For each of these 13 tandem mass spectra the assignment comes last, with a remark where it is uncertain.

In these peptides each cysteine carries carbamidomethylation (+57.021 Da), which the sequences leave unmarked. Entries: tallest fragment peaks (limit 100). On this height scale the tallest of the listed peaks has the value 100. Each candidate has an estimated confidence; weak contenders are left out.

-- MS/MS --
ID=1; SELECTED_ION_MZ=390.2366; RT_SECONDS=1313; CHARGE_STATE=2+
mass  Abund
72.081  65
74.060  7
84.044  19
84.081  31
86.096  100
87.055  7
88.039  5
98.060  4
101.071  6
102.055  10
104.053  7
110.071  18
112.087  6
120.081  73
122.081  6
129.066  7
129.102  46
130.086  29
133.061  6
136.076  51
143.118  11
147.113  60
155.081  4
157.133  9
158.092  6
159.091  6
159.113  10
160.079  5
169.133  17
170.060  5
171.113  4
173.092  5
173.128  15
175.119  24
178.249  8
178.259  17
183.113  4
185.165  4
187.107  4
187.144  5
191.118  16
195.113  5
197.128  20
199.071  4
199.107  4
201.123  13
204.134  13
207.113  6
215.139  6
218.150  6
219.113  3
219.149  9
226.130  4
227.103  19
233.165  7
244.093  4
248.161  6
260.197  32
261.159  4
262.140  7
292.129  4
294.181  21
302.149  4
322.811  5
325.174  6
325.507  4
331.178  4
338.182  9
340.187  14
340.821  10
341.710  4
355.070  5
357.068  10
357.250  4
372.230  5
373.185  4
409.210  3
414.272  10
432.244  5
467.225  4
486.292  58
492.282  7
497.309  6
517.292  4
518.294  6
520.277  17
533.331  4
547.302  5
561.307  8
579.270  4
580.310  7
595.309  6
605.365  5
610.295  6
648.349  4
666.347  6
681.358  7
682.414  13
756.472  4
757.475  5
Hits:
1. PPVPEIK (0.90)
Calculated mass: 778.4589 Da
Explained intensity: 43%
Order not fixed by the main ion series: P4-E5
Interpreted peaks: {"72.081": "imm(V)", "84.044": "imm(E-H2O)", "84.081": "imm(K-NH3)", "86.096": "imm(L/I)", "102.055": "imm(E)", "129.102": "y1-H2O", "130.086": "y1-NH3", "147.113": "y1", "195.113": "b2", "260.197": "y2", "294.181": "b3", "340.187": "internal-PEI", "341.710": "y6++", "486.292": "y4", "492.282": "a5", "520.277": "b5", "682.414": "y6"}

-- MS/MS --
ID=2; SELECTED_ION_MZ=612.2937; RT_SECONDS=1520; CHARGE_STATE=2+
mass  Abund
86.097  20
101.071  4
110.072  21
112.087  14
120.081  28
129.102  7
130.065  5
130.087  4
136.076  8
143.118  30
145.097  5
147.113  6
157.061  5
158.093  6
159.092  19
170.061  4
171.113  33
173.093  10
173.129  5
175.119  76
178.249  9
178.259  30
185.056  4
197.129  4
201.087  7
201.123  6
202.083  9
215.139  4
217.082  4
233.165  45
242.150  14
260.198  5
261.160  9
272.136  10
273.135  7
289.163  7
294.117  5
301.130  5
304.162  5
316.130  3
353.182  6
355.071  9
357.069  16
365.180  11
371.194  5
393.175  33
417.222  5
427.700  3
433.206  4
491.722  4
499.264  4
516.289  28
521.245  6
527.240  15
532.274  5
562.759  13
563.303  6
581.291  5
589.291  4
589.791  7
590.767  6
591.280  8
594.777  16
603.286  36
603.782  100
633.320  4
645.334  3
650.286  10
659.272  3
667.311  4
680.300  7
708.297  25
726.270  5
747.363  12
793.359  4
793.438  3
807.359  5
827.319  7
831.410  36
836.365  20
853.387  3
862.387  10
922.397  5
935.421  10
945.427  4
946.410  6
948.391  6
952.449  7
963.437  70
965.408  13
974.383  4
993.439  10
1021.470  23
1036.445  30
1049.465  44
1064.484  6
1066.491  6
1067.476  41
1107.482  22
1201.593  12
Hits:
1. VAAEWEVQNR with a sodium ion in place of a proton (+21.982 Da) (unlocalised) (0.90)
Source protein: Acyl-CoA dehydrogenase family member 10 (ACAD10, Q6JQN1)
Interpreted peaks: {"101.071": "imm(Q)", "112.087": "imm(R-NH3)", "143.118": "a2", "158.093": "y1-NH3", "159.092": "imm(W)", "171.113": "b2", "173.093": "internal-AE-CO", "175.119": "y1", "201.087": "internal-AE", "242.150": "b3", "272.136": "y2-NH3", "289.163": "y2", "316.130": "internal-EW", "353.182": "b4-H2O", "371.194": "b4", "417.222": "y3", "491.722": "y7++", "499.264": "y4-NH3", "516.289": "y4", "527.240": "y8++", "562.759": "y9++", "603.286": "precursor-H2O++", "603.782": "precursor-NH3++", "650.286": "y5-NH3", "667.311": "y5", "680.300": "a6", "708.297": "b6", "807.359": "b7", "836.365": "y6-NH3", "853.387": "y6", "935.421": "b8", "965.408": "y7-NH3", "1021.470": "a9", "1036.445": "y8-NH3", "1049.465": "b9", "1107.482": "y9-NH3"}

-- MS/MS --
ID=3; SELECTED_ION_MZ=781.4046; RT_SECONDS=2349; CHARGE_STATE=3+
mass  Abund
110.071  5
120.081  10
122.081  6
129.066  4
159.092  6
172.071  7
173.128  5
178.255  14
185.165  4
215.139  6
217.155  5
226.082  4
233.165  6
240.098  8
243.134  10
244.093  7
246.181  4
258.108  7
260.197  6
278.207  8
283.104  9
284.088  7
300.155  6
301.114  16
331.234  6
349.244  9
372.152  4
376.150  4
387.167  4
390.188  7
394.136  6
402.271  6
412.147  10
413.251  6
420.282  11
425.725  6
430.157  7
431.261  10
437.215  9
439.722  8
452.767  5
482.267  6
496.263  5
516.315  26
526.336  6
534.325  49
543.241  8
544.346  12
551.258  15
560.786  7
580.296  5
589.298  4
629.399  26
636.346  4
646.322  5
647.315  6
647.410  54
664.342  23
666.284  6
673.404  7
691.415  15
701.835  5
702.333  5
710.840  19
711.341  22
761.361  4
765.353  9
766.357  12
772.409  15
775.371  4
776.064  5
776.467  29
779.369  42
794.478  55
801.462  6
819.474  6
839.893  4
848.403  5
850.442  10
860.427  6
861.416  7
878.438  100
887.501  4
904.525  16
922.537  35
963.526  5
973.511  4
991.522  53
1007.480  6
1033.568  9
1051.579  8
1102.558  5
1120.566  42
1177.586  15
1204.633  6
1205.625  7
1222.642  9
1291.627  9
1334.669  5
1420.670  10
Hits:
1. QRGEKSGIEILSLYDAENLGK + a sodium ion in place of a proton (+21.982 Da) (site open) (0.35)
Interpreted peaks: {"413.251": "y4-H2O", "431.261": "y4", "439.722": "b8++", "560.786": "b10++", "765.353": "b7", "850.442": "a8", "860.427": "b8-H2O", "861.416": "b8-NH3", "878.438": "b8", "1007.480": "b9", "1102.558": "b10-H2O", "1120.566": "b10"}

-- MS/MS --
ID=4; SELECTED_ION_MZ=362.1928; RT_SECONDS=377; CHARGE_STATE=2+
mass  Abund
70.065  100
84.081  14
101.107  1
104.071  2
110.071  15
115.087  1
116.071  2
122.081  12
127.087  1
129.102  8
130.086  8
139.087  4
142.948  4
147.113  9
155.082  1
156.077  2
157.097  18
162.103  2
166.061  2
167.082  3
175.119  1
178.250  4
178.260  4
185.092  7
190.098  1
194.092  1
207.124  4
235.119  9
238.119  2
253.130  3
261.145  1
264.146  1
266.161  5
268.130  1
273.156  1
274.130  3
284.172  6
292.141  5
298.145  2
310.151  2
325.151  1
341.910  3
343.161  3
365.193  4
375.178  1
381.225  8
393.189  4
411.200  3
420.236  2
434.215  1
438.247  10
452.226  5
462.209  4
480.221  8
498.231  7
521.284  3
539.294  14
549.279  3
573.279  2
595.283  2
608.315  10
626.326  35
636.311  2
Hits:
1. PSTGPHK (0.99)
Calculated mass: 722.3711 Da
Explained intensity: 75%
Order not fixed by the main ion series: none
Interpreted peaks: {"70.065": "imm(P)", "84.081": "imm(K-NH3)", "101.107": "imm(K)", "110.071": "imm(H)", "127.087": "internal-GP-CO", "129.102": "y1-H2O", "130.086": "y1-NH3", "147.113": "y1", "155.082": "internal-GP", "157.097": "a2", "167.082": "b2-H2O", "185.092": "b2", "207.124": "internal-PH-CO", "235.119": "internal-PH", "261.145": "y5-H2O++", "266.161": "y2-H2O", "268.130": "b3-H2O", "284.172": "y2", "292.141": "internal-GPH", "325.151": "b4-H2O", "343.161": "b4", "381.225": "y3", "393.189": "internal-TGPH", "420.236": "y4-H2O", "438.247": "y4", "521.284": "y5-H2O", "539.294": "y5", "608.315": "y6-H2O", "626.326": "y6"}

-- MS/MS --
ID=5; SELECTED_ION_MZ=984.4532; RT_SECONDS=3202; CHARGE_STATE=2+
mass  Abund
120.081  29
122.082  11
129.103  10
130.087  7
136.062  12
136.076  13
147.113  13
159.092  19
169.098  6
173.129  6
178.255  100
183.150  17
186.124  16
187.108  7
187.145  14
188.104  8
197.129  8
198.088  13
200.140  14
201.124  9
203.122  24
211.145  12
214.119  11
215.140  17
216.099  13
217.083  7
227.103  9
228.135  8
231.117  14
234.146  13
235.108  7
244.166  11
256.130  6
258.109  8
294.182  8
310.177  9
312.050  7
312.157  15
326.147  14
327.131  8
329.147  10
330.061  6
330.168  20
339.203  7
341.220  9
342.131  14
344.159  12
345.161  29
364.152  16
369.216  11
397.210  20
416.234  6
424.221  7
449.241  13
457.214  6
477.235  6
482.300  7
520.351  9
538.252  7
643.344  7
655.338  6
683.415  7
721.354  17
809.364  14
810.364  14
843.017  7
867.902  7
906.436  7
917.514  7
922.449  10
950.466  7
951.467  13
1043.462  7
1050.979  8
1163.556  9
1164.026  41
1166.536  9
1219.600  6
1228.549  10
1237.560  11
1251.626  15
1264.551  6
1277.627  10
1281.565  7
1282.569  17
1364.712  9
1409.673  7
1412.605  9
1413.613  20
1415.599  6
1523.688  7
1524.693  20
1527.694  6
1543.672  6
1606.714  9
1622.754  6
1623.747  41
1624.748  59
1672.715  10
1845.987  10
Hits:
1. MVNVDMN(+0.98)DMYAYLLFK (0.55)
2. MVNVDMNDMYAYLLFK isolated at M+1 (0.05)
A deamidated peptide is hard to tell from a heavier isotope of the unmodified one.
Interpreted peaks (first sequence): {"120.081": "imm(F)", "129.103": "y1-H2O", "130.087": "y1-NH3", "136.076": "imm(Y)", "147.113": "y1", "203.122": "a2", "231.117": "b2", "294.182": "y2", "345.161": "b3", "520.351": "y4", "683.415": "y5", "917.514": "y7", "1524.693": "y12", "1606.714": "y13-NH3", "1623.747": "y13", "1624.748": "y13 isotope"}

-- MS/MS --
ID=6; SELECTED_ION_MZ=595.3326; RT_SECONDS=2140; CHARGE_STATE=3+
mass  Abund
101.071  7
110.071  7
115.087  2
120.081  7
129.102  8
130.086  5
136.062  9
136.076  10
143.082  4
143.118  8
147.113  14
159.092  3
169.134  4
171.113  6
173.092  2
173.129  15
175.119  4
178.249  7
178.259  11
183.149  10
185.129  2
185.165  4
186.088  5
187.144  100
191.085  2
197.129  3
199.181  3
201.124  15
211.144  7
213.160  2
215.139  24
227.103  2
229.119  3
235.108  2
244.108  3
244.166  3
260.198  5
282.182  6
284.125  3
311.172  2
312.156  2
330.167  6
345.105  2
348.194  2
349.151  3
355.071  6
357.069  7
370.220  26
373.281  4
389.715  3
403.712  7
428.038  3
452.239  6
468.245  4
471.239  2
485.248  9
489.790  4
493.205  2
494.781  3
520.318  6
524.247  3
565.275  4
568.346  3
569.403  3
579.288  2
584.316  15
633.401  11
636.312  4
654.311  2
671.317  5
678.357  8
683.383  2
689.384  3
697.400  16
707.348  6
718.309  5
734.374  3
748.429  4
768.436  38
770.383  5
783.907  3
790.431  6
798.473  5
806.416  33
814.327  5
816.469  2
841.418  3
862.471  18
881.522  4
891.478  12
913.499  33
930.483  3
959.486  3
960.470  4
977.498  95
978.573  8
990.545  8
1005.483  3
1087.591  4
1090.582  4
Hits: unidentified

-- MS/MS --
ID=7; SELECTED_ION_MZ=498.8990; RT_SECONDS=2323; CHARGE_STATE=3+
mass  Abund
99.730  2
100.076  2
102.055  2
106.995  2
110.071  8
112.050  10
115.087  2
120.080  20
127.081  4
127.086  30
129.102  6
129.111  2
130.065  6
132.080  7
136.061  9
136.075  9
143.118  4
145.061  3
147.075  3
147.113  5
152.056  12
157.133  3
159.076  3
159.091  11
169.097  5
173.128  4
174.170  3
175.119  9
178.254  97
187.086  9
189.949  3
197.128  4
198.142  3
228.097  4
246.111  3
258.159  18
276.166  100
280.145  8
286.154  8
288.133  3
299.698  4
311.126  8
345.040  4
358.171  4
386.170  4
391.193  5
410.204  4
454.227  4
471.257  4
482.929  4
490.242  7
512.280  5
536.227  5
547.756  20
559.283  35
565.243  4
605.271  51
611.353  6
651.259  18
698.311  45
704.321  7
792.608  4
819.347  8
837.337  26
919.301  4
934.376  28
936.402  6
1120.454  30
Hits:
1. VWDDGIIDPADTR, carrying a sodium ion in place of a proton (+21.982 Da) at an undetermined site (0.90)
Source protein: Methylcrotonoyl-CoA carboxylase beta chain, mitochondrial (MCCC2, Q9HCC0)
Interpreted peaks: {"159.091": "imm(W)", "169.097": "internal-PA", "175.119": "y1", "258.159": "a2", "276.166": "y2", "280.145": "y5++", "286.154": "b2", "391.193": "y3", "490.242": "y9++", "547.756": "y10++", "559.283": "y5", "605.271": "y11++", "698.311": "y12++", "936.402": "b8"}

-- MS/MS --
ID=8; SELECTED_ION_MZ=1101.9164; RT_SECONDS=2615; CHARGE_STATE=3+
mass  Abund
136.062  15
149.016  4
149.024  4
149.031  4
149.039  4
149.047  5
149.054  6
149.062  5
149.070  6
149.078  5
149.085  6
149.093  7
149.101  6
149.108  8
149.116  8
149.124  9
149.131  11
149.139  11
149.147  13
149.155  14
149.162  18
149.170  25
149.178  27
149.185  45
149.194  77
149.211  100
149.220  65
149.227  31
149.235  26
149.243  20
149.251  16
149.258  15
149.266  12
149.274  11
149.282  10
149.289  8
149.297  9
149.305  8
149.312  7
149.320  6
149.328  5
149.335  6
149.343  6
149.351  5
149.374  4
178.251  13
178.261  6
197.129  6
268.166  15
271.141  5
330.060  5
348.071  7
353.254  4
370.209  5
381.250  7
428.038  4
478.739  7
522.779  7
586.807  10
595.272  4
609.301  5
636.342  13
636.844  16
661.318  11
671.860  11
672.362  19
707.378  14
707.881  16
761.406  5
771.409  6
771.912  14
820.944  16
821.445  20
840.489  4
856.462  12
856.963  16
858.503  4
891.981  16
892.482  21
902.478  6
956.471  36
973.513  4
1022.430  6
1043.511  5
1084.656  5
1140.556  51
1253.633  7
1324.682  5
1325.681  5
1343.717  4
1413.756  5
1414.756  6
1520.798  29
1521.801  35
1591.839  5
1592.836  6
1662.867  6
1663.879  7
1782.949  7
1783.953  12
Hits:
1. RPPEEPPVAAQVAAQVAAPVALPSPPTPSDGGTK isolated at M+1 (0.90)
Calculated mass: 3301.7307 Da
Explained intensity: 40%
Source protein: 1-phosphatidylinositol 4,5-bisphosphate phosphodiesterase delta-3 (PLCD3, Q8N3E9)
Order not fixed by the main ion series: R1-E5, P6-V8, P19-V20, P25-T27, P28-K34
Interpreted peaks: {"268.166": "internal-PVA", "271.141": "internal-AAQ", "370.209": "internal-VAAQ", "381.250": "internal-PVAL", "478.739": "y10++", "522.779": "b10++", "586.807": "b11++", "595.272": "internal-PPTPSD", "609.301": "b5", "636.342": "b12++", "636.844": "b12++ isotope", "661.318": "y7", "671.860": "b13++", "672.362": "b13++ isotope", "707.378": "b14++", "707.881": "b14++ isotope", "771.409": "b15++", "771.912": "b15++ isotope", "820.944": "b16++", "821.445": "b16++ isotope", "856.462": "b17++", "856.963": "b17++ isotope", "891.981": "b18++", "892.482": "b18++ isotope", "902.478": "b8", "956.471": "y10", "973.513": "b9", "1043.511": "y11", "1140.556": "y12", "1253.633": "y13", "1324.682": "y14", "1325.681": "b13-NH3", "1413.756": "b14", "1414.756": "b14 isotope", "1520.798": "y16", "1521.801": "y16 isotope", "1591.839": "y17", "1592.836": "y17 isotope", "1662.867": "y18", "1663.879": "y18 isotope", "1782.949": "b18", "1783.953": "b18 isotope"}

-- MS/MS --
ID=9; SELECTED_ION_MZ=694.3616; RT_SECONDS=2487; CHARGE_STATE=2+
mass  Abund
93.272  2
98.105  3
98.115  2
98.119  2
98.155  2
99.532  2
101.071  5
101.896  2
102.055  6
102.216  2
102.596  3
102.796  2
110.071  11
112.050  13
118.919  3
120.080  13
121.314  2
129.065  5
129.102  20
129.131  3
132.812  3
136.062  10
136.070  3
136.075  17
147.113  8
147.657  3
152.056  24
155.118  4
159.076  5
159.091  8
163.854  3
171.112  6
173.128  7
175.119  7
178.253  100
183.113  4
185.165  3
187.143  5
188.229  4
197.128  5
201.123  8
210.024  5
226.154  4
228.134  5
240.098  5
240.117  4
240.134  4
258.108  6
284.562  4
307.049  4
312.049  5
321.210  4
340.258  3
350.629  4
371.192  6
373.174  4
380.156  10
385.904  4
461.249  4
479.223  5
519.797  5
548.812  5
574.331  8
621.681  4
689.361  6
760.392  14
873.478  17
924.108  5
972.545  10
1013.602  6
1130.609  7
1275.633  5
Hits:
1. EQGTVLADIAQSR (0.99)
Calculated mass: 1386.7103 Da
Explained intensity: 18%
Source protein: Acyl-CoA dehydrogenase family member 10 (ACAD10, Q6JQN1)
Termini: one end was not made by the enzyme
Order not fixed by the main ion series: E1-Q2, G3-T4, A10-S12
Interpreted peaks: {"101.071": "imm(Q)", "102.055": "a1", "175.119": "y1", "240.098": "b2-H2O", "258.108": "b2", "461.249": "y4", "574.331": "y5", "689.361": "y6", "760.392": "y7", "873.478": "y8", "972.545": "y9", "1130.609": "y11"}

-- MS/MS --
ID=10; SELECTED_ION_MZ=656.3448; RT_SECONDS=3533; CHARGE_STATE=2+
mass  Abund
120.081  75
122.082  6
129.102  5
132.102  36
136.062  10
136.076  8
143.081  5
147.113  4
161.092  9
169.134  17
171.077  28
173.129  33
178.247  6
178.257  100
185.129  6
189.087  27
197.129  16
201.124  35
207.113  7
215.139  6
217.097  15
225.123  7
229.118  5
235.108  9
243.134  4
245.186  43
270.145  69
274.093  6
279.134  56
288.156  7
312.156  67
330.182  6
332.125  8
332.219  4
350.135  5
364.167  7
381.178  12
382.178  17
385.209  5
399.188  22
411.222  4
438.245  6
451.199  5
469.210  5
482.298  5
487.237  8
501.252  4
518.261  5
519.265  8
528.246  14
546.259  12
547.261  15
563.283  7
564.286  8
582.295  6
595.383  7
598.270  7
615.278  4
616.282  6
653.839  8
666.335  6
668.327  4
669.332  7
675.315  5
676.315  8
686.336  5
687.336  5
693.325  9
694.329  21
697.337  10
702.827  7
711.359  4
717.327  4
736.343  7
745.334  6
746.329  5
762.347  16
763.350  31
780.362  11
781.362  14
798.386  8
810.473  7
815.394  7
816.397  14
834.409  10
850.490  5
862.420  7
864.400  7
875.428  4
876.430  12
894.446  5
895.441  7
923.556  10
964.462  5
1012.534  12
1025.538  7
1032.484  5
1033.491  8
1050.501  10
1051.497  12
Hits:
1. TSVPVDSFFSLL (0.99)
Calculated mass: 1310.6758 Da
Explained intensity: 36%
Source protein: Acyl-CoA dehydrogenase family member 10 (ACAD10, Q6JQN1)
Termini: one end was not made by the enzyme
Order not fixed by the main ion series: T1-S2, V5-S7
Interpreted peaks: {"120.081": "imm(F)", "132.102": "y1", "161.092": "a2", "171.077": "b2-H2O", "189.087": "b2", "245.186": "y2", "270.145": "b3-H2O", "288.156": "b3", "312.156": "internal-PVD", "332.125": "internal-DSF-H2O", "332.219": "y3", "350.135": "internal-DSF", "364.167": "internal-SFF-H2O", "382.178": "internal-SFF", "385.209": "b4", "399.188": "internal-PVDS", "411.222": "internal-VPVD", "469.210": "internal-SFFS", "546.259": "internal-PVDSF", "668.327": "b7-H2O", "686.336": "b7", "693.325": "internal-PVDSFF", "815.394": "b8-H2O"}

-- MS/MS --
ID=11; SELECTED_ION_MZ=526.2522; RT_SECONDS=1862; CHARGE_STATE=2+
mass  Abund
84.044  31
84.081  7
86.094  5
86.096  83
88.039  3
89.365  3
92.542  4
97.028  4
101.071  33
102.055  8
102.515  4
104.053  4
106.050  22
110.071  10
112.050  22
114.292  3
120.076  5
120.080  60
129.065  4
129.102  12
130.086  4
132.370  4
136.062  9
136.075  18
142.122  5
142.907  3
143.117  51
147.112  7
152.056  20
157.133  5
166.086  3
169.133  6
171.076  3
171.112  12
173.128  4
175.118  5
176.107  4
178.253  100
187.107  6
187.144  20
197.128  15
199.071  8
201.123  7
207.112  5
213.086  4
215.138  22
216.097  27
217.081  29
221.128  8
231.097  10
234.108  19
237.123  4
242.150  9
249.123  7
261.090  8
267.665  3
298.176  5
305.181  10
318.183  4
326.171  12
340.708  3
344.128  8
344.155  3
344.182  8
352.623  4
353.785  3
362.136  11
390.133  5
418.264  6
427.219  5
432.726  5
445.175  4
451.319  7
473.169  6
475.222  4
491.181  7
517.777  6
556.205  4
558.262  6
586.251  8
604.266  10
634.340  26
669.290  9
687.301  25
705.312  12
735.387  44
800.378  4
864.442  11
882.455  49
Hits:
1. LTEMETLQS (0.99)
Calculated mass: 1050.4903 Da
Explained intensity: 38%
Source protein: Myosin-9 (MYH9, P35579)
Termini: one end was not made by the enzyme
Order not fixed by the main ion series: L1-T2
Interpreted peaks: {"84.044": "imm(E-H2O)", "86.096": "imm(L/I)", "88.039": "y1-H2O", "101.071": "imm(Q)", "102.055": "imm(E)", "104.053": "imm(M)", "106.050": "y1", "187.144": "a2", "197.128": "b2-H2O", "215.138": "b2", "216.097": "y2-H2O", "217.081": "y2-NH3", "234.108": "y2", "326.171": "b3-H2O", "344.128": "internal-TEM-H2O", "344.182": "b3", "362.136": "internal-TEM", "390.133": "internal-EME", "475.222": "b4", "491.181": "internal-TEME", "586.251": "b5-H2O", "604.266": "b5", "687.301": "b6-H2O", "705.312": "b6", "800.378": "b7-H2O"}

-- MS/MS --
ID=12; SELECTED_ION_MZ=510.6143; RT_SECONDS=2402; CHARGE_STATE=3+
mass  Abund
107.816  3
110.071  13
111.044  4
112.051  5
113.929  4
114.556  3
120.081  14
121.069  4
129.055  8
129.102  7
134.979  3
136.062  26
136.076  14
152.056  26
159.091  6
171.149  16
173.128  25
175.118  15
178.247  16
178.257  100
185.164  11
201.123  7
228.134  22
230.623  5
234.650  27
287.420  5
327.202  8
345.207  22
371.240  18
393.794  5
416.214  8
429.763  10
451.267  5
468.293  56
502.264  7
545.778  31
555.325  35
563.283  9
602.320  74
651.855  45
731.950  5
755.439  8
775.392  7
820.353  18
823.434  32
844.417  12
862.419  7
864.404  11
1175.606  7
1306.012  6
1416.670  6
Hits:
1. GGLVISPESLSPPVR plus a sodium ion in place of a proton (+21.982 Da), site not determined (0.90)
Source protein: Acyl-CoA dehydrogenase family member 10 (ACAD10, Q6JQN1)
Interpreted peaks: {"173.128": "internal-IS-CO", "175.118": "y1", "201.123": "internal-IS", "228.134": "b3", "234.650": "y4++", "327.202": "b4", "371.240": "y3", "451.267": "y4-NH3", "468.293": "y4", "502.264": "y9++", "545.778": "y10++", "555.325": "y5", "602.320": "y11++", "651.855": "y12++", "755.439": "y7", "775.392": "b8", "844.417": "b9-H2O", "862.419": "b9"}

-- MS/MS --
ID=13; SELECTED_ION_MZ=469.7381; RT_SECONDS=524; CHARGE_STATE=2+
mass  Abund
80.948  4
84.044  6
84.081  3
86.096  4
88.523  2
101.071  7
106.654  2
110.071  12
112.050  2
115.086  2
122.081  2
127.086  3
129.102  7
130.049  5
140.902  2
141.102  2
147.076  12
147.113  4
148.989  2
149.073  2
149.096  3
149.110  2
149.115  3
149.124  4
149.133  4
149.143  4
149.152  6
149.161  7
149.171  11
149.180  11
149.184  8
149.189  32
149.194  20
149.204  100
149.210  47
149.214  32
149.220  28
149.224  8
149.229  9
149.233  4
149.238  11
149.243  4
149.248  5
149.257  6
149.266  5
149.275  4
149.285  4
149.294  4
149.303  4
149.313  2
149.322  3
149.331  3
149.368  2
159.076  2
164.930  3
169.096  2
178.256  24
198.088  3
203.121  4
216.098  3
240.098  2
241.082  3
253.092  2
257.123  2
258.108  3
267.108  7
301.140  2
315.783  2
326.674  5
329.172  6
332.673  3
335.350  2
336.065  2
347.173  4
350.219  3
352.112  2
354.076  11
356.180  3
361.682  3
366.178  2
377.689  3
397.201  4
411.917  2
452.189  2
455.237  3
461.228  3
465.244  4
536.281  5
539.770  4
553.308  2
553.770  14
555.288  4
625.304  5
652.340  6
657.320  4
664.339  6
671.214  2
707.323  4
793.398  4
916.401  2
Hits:
1. VLHDAQQQ (0.50)
Interpreted peaks: {"84.044": "imm(Q-NH3)", "86.096": "imm(L/I)", "101.071": "imm(Q)", "110.071": "imm(H)", "130.049": "y1-NH3", "147.076": "y1", "257.123": "y2-H2O", "258.108": "y2-NH3", "332.673": "b6++", "350.219": "b3", "461.228": "precursor-NH3++", "465.244": "b4", "536.281": "b5", "664.339": "b6"}

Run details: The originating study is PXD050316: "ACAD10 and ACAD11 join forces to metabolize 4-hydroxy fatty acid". The sample was prepared from Homo sapiens. The study examines how ACAD10 and ACAD11 metabolize 4-hydroxy fatty acids and how ACAD10 is internally cleaved during maturation. This dataset contains proteomic analysis of HA-tagged ACAD10 pulled down from HepG2 cells, used to map the internal cleavage site of ACAD10 by searching with trypsin or GluC (semi-specific) digestion settings. Sample conditions: material: cell lysate affinity pull-down; extract: anti-HA pull-down. Peptides were produced with trypsin as the protease. The mass spectrometer used was Orbitrap Fusion Lumos, with HCD as the fragmentation method.